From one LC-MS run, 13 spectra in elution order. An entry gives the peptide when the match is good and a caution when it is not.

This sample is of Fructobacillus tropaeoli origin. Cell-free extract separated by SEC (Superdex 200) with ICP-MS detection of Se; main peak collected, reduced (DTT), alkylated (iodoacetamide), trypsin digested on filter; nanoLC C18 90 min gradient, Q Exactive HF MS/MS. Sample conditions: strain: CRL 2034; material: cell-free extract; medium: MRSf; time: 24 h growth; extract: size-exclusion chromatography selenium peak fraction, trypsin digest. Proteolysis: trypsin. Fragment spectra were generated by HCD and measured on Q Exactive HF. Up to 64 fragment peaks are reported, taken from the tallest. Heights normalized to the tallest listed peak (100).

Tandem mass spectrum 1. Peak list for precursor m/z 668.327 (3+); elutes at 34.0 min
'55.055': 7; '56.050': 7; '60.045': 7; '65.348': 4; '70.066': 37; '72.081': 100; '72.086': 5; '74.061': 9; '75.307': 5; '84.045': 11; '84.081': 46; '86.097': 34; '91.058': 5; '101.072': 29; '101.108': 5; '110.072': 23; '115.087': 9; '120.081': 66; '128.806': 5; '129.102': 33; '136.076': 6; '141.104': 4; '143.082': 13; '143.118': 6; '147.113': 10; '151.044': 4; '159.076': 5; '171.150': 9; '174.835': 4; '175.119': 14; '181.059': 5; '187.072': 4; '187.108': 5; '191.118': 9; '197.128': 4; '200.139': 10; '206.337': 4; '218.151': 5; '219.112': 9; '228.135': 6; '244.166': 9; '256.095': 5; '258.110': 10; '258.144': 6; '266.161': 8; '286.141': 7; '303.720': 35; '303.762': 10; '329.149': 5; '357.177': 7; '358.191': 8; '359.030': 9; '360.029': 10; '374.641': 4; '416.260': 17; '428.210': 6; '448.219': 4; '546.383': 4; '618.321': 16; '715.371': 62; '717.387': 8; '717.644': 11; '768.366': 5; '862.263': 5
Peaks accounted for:
y(1)	175.12
y(3)	416.26
y(5)	618.32
y(6)	715.37
y(6)++	358.19
b(2)	266.16
b(7)	768.37
int TG	159.08
int FA-CO	191.12
int VP	197.13
int FA	219.11
int KE	258.14
int DQL	357.18
Imm-S	60.05
Imm-P	70.07
Imm-V	72.08
Imm-T	74.06
Imm-E-H2O	84.05
Imm-K-NH3	84.08
Imm-L/I	86.10
Imm-Q	101.07
Imm-K	101.11
Imm-H	110.07
Imm-F	120.08
Assignment: HKETGSQFASDVPSDQLR picked at isotope +1 80%

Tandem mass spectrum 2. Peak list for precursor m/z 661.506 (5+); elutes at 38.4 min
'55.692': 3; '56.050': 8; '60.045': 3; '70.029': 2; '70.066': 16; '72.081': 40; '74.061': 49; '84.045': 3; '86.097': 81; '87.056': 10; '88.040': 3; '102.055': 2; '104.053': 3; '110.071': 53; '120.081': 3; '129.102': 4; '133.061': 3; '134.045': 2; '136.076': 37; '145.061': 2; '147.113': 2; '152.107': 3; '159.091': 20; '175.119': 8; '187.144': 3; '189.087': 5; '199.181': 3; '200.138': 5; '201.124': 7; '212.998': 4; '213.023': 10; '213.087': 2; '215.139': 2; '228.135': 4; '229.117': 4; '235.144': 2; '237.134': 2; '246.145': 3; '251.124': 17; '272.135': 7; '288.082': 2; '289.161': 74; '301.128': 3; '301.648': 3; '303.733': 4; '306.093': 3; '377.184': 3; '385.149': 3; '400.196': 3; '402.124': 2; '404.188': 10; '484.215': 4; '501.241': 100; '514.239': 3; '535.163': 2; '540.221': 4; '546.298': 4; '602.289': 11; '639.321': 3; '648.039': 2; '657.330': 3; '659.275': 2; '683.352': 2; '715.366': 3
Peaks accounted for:
y(1)	175.12
y(2)	289.16
y(3)	404.19
y(4)	501.24
y(4)++	251.12
y(5)	602.29
y(5)++	301.65
y(6)	715.37
b(4)	540.22
b(18)+++	659.28
y(2)-NH3	272.14
y(4)-NH3	484.22
b(3)-H2O	385.15
a(1)	88.04
a(2)	189.09
int SG	145.06
int LT-CO	187.14
int NL-CO	200.14
int PD	213.09
int LT	215.14
int NL	228.14
int HV	237.13
int HY	301.13
int YVN	377.18
int VHY	400.20
int HYVN	514.24
Imm-S	60.05
Imm-P	70.07
Imm-V	72.08
Imm-T	74.06
Imm-E-H2O	84.05
Imm-L/I	86.10
Imm-N	87.06
Imm-E	102.06
Imm-H	110.07
Imm-Y	136.08
Imm-W	159.09
Assignment: DTWHNSGSGPRPEQDSSHVHYVNLTPDNR picked at isotope +1 85%
Order not shown by the fragments: D1-H4, N5-H18, V19-N23

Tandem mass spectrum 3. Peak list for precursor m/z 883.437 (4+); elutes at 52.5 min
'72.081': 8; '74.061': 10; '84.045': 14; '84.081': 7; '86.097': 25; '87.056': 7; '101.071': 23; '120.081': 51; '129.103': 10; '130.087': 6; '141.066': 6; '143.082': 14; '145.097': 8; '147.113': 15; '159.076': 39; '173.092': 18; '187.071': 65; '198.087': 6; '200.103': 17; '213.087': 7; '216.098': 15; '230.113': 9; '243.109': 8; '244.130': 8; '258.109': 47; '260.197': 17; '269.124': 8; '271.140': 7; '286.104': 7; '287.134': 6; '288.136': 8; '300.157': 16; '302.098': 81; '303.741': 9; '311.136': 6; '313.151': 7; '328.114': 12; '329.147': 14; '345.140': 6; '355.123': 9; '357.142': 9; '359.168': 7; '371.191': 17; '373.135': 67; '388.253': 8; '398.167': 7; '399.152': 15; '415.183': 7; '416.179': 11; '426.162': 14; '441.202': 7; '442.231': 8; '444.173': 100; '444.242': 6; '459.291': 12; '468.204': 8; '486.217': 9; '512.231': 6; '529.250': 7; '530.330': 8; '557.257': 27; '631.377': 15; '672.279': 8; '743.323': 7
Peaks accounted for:
y(1)	147.11
y(1)++	74.06
y(2)	260.20
y(3)	388.25
y(4)	459.29
y(5)	530.33
y(6)	631.38
b(2)	187.07
b(3)	302.10
b(4)	373.14
b(5)	444.17
b(6)	557.26
b(7)	672.28
b(8)	743.32
y(1)-H2O	129.10
y(1)-NH3	130.09
b(4)-H2O	355.12
b(5)-H2O	426.16
a(2)	159.08
a(4)	345.14
a(5)	416.18
int AA	143.08
int AT-CO	145.10
int AT	173.09
int TN-H2O	198.09
int AQ	200.10
int TN	216.10
int AGT	230.11
int NQ	243.11
int AAT	244.13
int ADA	258.11
int ATN-H2O	269.12
int AAQ	271.14
int ATN	287.13
int ALD	300.16
int ADAA	329.15
int DAAL	371.19
Imm-V	72.08
Imm-Q-NH3	84.05
Imm-K-NH3	84.08
Imm-L/I	86.10
Imm-N	87.06
Imm-Q	101.07
Imm-F	120.08
Assignment: DADAALDAATNNQGFTAAQSAGTTAITNHVTAAQLK picked at isotope +1 85%
Order not shown by the fragments: D1-A2, A9-V30

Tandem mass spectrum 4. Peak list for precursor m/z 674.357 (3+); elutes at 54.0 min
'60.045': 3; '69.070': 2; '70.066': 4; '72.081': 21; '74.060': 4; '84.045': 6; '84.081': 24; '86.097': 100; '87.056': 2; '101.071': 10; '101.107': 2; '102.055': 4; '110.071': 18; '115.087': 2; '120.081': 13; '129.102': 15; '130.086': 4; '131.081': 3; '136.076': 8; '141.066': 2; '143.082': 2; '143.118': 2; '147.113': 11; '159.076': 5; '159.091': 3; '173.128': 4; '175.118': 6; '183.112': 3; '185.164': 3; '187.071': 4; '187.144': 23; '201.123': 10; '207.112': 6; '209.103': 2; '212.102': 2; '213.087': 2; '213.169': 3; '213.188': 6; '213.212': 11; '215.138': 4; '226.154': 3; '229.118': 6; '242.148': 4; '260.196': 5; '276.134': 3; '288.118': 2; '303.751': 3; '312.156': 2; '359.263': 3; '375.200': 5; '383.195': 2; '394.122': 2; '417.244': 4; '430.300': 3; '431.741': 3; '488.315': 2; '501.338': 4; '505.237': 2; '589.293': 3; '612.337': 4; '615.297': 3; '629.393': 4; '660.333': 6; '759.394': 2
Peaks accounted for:
y(1)	147.11
y(1)++	74.06
y(2)	260.20
y(3)	359.26
y(4)	430.30
y(5)	501.34
y(6)	629.39
b(2)	187.07
b(3)	288.12
y(1)-H2O	129.10
y(1)-NH3	130.09
b(4)-H2O	383.20
a(2)	159.08
int AA-CO	115.09
int AA	143.08
int TI-CO	187.14
int DL-CO	201.12
int TI	215.14
int DL	229.12
int AAV	242.15
int FQ	276.13
Imm-S	60.05
Imm-V	72.08
Imm-E-H2O	84.05
Imm-K-NH3	84.08
Imm-L/I	86.10
Imm-Q	101.07
Imm-K	101.11
Imm-E	102.06
Imm-F	120.08
Assignment: GETIKEEDLAASFQAAVIK picked at isotope +1 85%
Order not shown by the fragments: G1-E2, I4-F13

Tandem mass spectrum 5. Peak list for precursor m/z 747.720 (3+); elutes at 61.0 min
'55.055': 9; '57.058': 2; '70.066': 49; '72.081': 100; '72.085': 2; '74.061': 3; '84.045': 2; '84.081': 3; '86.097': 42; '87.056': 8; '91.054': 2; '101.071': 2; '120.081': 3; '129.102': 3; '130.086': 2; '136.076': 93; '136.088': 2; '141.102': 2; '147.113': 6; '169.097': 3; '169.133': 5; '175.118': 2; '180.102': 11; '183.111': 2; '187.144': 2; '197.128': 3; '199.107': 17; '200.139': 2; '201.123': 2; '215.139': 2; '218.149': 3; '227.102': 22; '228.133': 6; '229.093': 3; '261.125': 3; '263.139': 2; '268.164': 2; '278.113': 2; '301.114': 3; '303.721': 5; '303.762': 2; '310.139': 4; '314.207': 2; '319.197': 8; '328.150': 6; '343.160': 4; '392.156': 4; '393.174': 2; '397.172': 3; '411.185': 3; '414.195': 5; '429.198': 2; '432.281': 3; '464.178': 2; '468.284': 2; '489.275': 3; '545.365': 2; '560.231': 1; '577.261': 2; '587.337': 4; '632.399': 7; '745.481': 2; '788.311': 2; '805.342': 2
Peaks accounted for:
y(1)	147.11
y(1)++	74.06
y(2)	218.15
y(3)	319.20
y(4)	432.28
y(5)	545.37
y(6)	632.40
y(7)	745.48
y(11)++	587.34
b(2)	228.13
b(3)	343.16
b(4)	414.20
b(5)	577.26
b(7)	805.34
y(1)-H2O	129.10
y(1)-NH3	130.09
y(2)-NH3	201.12
b(4)-NH3	397.17
b(5)-NH3	560.23
b(7)-NH3	788.31
a(2)	200.14
int VP-CO	169.13
int TI-CO	187.14
int VP	197.13
int PE-CO	199.11
int TI	215.14
int PE	227.10
int NN	229.09
int YV	263.14
int YN	278.11
int NDA	301.11
int PET-H2O	310.14
int ISL	314.21
int PET	328.15
int YNN	392.16
int PETT	429.20
int NDAY	464.18
Imm-P	70.07
Imm-V	72.08
Imm-E-H2O	84.05
Imm-K-NH3	84.08
Imm-L/I	86.10
Imm-N	87.06
Imm-Y	136.08
Assignment: LNDAYNNYVPETTISLITAK picked at isotope +1 99%
Order not shown by the fragments: L1-N2, Y8-V9, P10-T13

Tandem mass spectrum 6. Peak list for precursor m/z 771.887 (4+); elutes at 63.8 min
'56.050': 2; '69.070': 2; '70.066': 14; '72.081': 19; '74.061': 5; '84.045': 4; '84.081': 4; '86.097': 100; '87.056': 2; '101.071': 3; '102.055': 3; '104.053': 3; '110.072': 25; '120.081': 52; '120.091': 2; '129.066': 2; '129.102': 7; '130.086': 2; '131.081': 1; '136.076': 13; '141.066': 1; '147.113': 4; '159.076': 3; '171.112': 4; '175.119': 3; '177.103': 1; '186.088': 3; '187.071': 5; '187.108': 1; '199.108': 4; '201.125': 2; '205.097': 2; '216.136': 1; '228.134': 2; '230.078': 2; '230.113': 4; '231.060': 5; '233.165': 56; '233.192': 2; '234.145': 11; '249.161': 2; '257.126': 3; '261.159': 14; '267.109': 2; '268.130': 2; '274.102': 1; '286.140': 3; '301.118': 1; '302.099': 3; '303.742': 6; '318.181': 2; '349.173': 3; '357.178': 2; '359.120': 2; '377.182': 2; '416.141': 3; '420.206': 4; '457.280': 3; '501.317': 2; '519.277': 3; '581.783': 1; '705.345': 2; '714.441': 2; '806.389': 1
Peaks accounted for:
y(1)	147.11
y(1)++	74.06
y(2)	234.15
y(3)	349.17
y(4)	420.21
y(5)	519.28
y(7)	705.35
y(8)	806.39
y(12)++	581.78
b(2)	261.16
b(3)	318.18
y(1)-H2O	129.10
y(1)-NH3	130.09
y(2)-H2O	216.14
a(2)	233.17
int SA-CO	131.08
int SA-H2O	141.07
int SA	159.08
int VA	171.11
int FG-CO	177.10
int GE	187.07
int PT	199.11
int FG	205.10
int ND	230.08
int ATG	230.11
int EH	267.11
int PTS-H2O	268.13
int ADS	274.10
int PTS	286.14
int PTSA	357.18
int END	359.12
int GEND	416.14
Imm-P	70.07
Imm-V	72.08
Imm-E-H2O	84.05
Imm-K-NH3	84.08
Imm-L/I	86.10
Imm-N	87.06
Imm-E	102.06
Imm-H	110.07
Imm-F	120.08
Imm-Y	136.08
Assignment: LFGENDVVAHAILEHYLPTSATGEVADSK picked at isotope +1 65% / LFGEN(+0.98)DVVAHAILEHYLPTSATGEVADSK 25%
The extra dalton could be deamidation or an isotope peak.

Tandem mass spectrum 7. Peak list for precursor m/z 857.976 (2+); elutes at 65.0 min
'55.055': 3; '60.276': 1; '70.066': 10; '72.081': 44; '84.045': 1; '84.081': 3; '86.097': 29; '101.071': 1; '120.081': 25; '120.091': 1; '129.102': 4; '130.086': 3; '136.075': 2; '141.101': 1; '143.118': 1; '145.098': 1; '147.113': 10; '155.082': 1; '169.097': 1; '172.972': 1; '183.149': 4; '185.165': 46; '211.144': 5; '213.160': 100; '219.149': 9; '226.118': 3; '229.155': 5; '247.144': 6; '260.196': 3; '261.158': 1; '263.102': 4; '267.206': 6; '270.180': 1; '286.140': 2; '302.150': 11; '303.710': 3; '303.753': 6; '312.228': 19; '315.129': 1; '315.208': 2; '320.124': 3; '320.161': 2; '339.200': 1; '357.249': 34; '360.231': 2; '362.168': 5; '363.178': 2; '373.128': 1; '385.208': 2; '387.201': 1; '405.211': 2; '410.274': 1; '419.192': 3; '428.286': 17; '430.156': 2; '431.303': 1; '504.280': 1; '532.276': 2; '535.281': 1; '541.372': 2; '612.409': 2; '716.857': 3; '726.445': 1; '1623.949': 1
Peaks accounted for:
y(1)	147.11
y(2)	260.20
y(3)	357.25
y(4)	428.29
y(5)	541.37
y(6)	612.41
y(7)	726.45
b(2)	213.16
b(3)	312.23
y(1)-H2O	129.10
y(1)-NH3	130.09
y(4)-H2O	410.27
a(2)	185.17
int AP-CO	141.10
int AP	169.10
int PL-CO	183.15
int PL	211.14
int VF-CO	219.15
int VF	247.14
int FD	263.10
int DGI	286.14
int ENA	315.13
int FDG	320.12
int LVF	360.23
int VFD	362.17
int VFDG	419.19
int DENA	430.16
Imm-P	70.07
Imm-V	72.08
Imm-E-H2O	84.05
Imm-K-NH3	84.08
Imm-L/I	86.10
Imm-F	120.08
Assignment: VLVFDGIDENALAPLK picked at isotope +1 99%
Order not shown by the fragments: V1-L2, F4-E9

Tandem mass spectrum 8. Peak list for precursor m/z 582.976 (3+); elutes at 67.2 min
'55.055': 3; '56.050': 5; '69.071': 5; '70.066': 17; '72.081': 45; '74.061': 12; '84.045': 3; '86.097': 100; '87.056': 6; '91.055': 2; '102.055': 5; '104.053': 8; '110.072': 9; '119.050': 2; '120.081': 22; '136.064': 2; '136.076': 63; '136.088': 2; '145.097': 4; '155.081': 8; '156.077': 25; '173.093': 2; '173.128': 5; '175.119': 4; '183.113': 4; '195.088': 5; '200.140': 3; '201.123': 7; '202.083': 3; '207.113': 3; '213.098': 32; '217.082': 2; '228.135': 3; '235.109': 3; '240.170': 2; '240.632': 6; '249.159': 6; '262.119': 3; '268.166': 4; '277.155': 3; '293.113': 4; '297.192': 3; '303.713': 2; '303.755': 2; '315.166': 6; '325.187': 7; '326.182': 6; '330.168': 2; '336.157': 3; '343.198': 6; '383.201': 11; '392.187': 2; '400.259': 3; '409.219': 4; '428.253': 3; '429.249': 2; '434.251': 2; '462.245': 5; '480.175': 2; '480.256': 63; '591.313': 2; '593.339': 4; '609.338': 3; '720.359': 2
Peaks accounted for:
y(1)	156.08
y(2)	213.10
y(3)	326.18
y(4)	383.20
y(5)	480.26
y(5)++	240.63
y(6)	593.34
b(2)	201.12
b(3)	315.17
b(4)	428.25
b(5)	591.31
b(6)	720.36
y(2)-H2O	195.09
b(2)-H2O	183.11
a(2)	173.13
int TA-CO	145.10
int PG	155.08
int TA	173.09
int NL-CO	200.14
int SN	202.08
int AY-CO	207.11
int NL	228.14
int AY	235.11
int LY-CO	249.16
int IPG	268.17
int LY	277.16
int YE	293.11
int PGIG	325.19
int EVT	330.17
int TAY	336.16
Imm-P	70.07
Imm-V	72.08
Imm-T	74.06
Imm-E-H2O	84.05
Imm-L/I	86.10
Imm-N	87.06
Imm-E	102.06
Imm-H	110.07
Imm-Y	136.08
Assignment: LSNLYEVTAYIPGIGH 99%
Cleavage: one end was not made by the enzyme
Order not shown by the fragments: L1-S2, V7-Y10

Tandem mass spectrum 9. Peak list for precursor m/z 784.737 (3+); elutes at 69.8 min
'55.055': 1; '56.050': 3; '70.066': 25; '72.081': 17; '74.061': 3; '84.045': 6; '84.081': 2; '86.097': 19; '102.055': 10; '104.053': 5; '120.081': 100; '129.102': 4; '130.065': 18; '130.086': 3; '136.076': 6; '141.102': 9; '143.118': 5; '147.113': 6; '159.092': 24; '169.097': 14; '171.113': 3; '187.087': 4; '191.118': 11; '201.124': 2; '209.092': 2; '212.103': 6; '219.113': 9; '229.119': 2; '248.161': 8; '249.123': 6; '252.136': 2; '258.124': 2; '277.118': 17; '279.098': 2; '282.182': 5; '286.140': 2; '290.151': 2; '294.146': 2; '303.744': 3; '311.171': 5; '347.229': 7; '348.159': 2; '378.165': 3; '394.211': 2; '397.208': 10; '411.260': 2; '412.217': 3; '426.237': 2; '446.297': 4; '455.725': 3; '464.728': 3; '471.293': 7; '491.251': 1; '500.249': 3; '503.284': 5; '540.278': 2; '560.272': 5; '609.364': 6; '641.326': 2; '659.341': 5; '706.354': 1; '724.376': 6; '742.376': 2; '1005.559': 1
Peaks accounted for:
y(1)	147.11
y(1)++	74.06
y(2)	248.16
y(3)	347.23
y(4)	446.30
y(5)	609.36
y(9)	1005.56
y(9)++	503.28
b(2)	212.10
b(3)	311.17
b(4)	412.22
b(5)	540.28
b(6)	641.33
b(7)	742.38
y(1)-H2O	129.10
y(1)-NH3	130.09
b(3)-NH3	294.15
b(4)-H2O	394.21
int PA-CO	141.10
int PA	169.10
int AF-CO	191.12
int VT	201.12
int AF	219.11
int LD	229.12
int FE-CO	249.12
int WA	258.12
int FE	277.12
int DY	279.10
int PAL	282.18
int AAF	290.15
int AFE	348.16
int DYV	378.17
int PALD	397.21
int PVTQ	426.24
int LDYV	491.25
int PALDY	560.27
int PALDYV	659.34
Imm-P	70.07
Imm-V	72.08
Imm-E-H2O	84.05
Imm-K-NH3	84.08
Imm-L/I	86.10
Imm-E	102.06
Imm-F	120.08
Imm-Y	136.08
Imm-W	159.09
Assignment: NPVTQTTWAAFEPALDYVVTK picked at isotope +1 99%
Order not shown by the fragments: N1-P2, W8-E12, P13-D16

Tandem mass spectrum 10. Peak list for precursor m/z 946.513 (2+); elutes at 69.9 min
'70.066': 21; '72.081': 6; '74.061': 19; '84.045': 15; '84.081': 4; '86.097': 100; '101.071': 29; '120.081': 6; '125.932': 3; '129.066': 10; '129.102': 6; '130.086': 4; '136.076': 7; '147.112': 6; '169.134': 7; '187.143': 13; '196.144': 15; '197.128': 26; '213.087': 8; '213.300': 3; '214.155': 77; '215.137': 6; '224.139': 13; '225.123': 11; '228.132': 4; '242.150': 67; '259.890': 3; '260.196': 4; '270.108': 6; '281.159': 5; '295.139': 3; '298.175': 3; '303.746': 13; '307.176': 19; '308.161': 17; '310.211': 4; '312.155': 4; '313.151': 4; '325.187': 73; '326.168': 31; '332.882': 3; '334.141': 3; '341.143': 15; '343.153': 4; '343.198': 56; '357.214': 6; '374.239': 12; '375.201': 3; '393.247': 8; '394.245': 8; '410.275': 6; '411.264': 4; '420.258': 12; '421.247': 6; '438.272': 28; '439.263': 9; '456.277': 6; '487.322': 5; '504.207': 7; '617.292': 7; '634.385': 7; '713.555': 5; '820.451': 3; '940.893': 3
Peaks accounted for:
y(1)	147.11
y(2)	260.20
y(3)	374.24
y(4)	487.32
y(5)	634.39
y(7)	820.45
b(2)	242.15
b(3)	343.20
b(4)	456.28
y(1)-H2O	129.10
y(1)-NH3	130.09
y(3)-NH3	357.21
b(2)-H2O	224.14
b(2)-NH3	225.12
b(3)-H2O	325.19
b(3)-NH3	326.17
b(4)-H2O	438.27
a(1)	101.07
a(2)	214.16
int GA	129.07
int IT-CO	187.14
int IT-H2O	197.13
int PD	213.09
int IT	215.14
int IN	228.13
int PDG	270.11
int GQ(+0.98)F	334.14
int PDGA	341.14
int FIN	375.20
int PDGAY	504.21
int PDGAYI	617.29
Imm-P	70.07
Imm-T	74.06
Imm-Q-NH3	84.05
Imm-K-NH3	84.08
Imm-L/I	86.10
Imm-F	120.08
Imm-Y	136.08
Assignment: QITLPDGAYIGQ(+0.98)FINLK 90%
Order not shown by the fragments: Q1-I2, P5-I10, G11-Q12

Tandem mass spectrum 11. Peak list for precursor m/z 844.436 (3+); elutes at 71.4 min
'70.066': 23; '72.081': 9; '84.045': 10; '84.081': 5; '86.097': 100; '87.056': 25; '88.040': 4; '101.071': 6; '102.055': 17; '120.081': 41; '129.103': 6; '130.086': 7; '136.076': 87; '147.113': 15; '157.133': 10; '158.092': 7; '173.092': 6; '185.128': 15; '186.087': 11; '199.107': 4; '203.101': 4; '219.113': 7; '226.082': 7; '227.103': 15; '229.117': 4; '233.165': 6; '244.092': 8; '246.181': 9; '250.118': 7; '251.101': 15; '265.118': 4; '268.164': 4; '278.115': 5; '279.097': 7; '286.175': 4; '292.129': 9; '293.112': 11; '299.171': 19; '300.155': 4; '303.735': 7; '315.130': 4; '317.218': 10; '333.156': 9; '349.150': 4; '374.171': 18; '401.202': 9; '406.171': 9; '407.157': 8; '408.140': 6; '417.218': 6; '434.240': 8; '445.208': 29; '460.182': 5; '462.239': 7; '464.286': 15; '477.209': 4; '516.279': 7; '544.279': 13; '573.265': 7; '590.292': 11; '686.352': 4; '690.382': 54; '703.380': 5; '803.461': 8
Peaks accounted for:
y(1)	147.11
y(2)	246.18
y(3)	317.22
y(4)	464.29
y(6)	690.38
y(7)	803.46
b(2)	185.13
b(3)	299.17
b(4)	462.24
b(5)	590.29
b(6)	703.38
y(1)-H2O	129.10
y(1)-NH3	130.09
b(4)-NH3	445.21
b(5)-NH3	573.27
b(6)-NH3	686.35
a(2)	157.13
a(4)	434.24
int AN-CO	158.09
int TA	173.09
int AN	186.09
int PE-CO	199.11
int AF	219.11
int EN-H2O	226.08
int PE	227.10
int LD	229.12
int EN	244.09
int NY-CO	250.12
int DY-CO	251.10
int YE-CO	265.12
int ITA-H2O	268.16
int NY	278.12
int DY	279.10
int ITA	286.18
int YQ	292.13
int YE	293.11
int ALD	300.16
int ENA	315.13
int NAF	333.16
int ANY	349.15
int PEF	374.17
int TALD	401.20
int NYQ	406.17
int YEN	407.16
int DYE	408.14
int ANYQ	477.21
int PEFAV	544.28
Imm-P	70.07
Imm-V	72.08
Imm-E-H2O	84.05
Imm-K-NH3	84.08
Imm-L/I	86.10
Imm-N	87.06
Imm-D	88.04
Imm-Q	101.07
Imm-E	102.06
Imm-F	120.08
Imm-Y	136.08
Assignment: IANYQITALDYENAFIPEFAVK picked at isotope +1 98%
Order not shown by the fragments: I1-A2, T7-F15, P17-E18

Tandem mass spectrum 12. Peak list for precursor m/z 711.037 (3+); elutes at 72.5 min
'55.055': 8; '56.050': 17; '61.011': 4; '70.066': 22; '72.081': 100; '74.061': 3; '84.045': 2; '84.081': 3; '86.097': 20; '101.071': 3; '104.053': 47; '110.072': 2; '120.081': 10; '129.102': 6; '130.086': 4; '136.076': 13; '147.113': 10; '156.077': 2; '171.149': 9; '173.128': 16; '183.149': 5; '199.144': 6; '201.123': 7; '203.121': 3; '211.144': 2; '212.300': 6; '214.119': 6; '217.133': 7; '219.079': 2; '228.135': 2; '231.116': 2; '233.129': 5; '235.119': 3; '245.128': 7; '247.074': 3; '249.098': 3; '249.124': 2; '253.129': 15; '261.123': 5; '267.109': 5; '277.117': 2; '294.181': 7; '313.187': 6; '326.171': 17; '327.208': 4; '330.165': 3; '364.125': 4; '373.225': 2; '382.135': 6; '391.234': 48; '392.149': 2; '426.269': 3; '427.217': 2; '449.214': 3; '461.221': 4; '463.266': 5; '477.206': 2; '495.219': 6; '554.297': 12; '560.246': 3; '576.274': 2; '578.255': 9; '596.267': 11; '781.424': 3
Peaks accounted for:
y(1)	147.11
y(1)++	74.06
y(2)	294.18
y(3)	391.23
y(4)	554.30
y(6)	781.42
b(2)	267.11
b(3)	382.14
b(4)	495.22
b(5)	596.27
b(8)++	461.22
b(10)++	576.27
y(1)-H2O	129.10
y(1)-NH3	130.09
y(3)-H2O	373.23
b(2)-H2O	249.10
b(3)-H2O	364.13
b(4)-H2O	477.21
b(5)-H2O	578.26
int VV-CO	171.15
int PI-CO	183.15
int VV	199.14
int MV-CO	203.12
int PI	211.14
int VN	214.12
int PF-CO	217.13
int DM-CO	219.08
int NL	228.14
int MV	231.12
int YP-CO	233.13
int PF	245.13
int DM	247.07
int YP	261.12
int VVN	313.19
int PID	326.17
int DIT	330.17
int VVNL	426.27
int DITP	427.22
Imm-P	70.07
Imm-V	72.08
Imm-E-H2O	84.05
Imm-K-NH3	84.08
Imm-L/I	86.10
Imm-M	104.05
Imm-H	110.07
Imm-F	120.08
Imm-Y	136.08
Assignment: EHDITPIDMVVVNLYPFK picked at isotope +1 99%
Order not shown by the fragments: E1-H2, P6-D8, M9-V10, N13-L14

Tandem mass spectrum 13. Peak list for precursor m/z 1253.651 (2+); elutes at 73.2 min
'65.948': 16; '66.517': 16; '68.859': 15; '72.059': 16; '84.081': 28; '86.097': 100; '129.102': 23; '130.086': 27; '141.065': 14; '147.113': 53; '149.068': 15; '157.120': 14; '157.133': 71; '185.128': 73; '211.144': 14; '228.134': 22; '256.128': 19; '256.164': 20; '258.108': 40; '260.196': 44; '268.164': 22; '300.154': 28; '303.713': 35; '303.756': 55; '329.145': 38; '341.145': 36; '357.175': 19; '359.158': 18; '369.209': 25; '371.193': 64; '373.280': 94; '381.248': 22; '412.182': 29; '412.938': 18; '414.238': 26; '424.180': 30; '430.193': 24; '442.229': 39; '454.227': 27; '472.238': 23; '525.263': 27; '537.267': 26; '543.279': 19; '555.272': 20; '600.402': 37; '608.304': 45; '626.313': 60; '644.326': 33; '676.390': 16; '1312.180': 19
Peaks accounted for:
y(1)	147.11
y(2)	260.20
y(3)	373.28
y(5)	600.40
b(2)	185.13
b(3)	256.16
b(4)	371.19
b(5)	442.23
b(6)	543.28
b(7)	644.33
y(1)-H2O	129.10
y(1)-NH3	130.09
b(6)-H2O	525.26
b(7)-H2O	626.31
a(2)	157.13
int NI	228.13
int ADA	258.11
int IAD	300.15
int ENI	357.18
int ADAT	359.16
Imm-K-NH3	84.08
Imm-L/I	86.10
Assignment: AIADATTLTEAGYVGEDVENILLK 90%
Cleavage: one end was not made by the enzyme
Order not shown by the fragments: A1-I2, L8-E19, N20-I21